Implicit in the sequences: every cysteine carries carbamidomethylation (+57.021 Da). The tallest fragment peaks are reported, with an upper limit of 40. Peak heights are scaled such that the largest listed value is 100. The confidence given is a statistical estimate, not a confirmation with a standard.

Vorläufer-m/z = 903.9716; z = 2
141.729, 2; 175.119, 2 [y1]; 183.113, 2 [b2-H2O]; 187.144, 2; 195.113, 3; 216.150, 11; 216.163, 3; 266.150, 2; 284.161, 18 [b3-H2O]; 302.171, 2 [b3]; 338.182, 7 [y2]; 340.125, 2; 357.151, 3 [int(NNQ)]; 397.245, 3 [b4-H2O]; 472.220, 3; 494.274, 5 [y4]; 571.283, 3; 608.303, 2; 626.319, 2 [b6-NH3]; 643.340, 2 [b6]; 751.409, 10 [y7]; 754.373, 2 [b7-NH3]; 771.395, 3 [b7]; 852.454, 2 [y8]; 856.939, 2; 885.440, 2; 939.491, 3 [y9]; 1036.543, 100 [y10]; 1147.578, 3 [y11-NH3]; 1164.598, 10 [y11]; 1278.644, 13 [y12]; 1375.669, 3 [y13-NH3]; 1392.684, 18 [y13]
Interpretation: LSTINNQPSTGTVGVYR
Conf.: very high, 99%
Modified residues: none | Monoisotopic mass: 1805.9272 Da | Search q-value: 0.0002 | Protein match: UDP-glucose 6-dehydrogenase (NAMH_1674, B9L6R6) | Residues: 112-128 | Stretches of unproven order: L1-T3, G11-V13, G14-V15

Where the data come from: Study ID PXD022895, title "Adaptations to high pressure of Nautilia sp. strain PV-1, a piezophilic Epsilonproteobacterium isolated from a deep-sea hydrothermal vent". Organism(s): Nautilia sp. PV-1. The sample: strain: PV-1; material: cells; genome: NZ_CP026530. Digest: trypsin. The mass spectrometer was Q Exactive HF.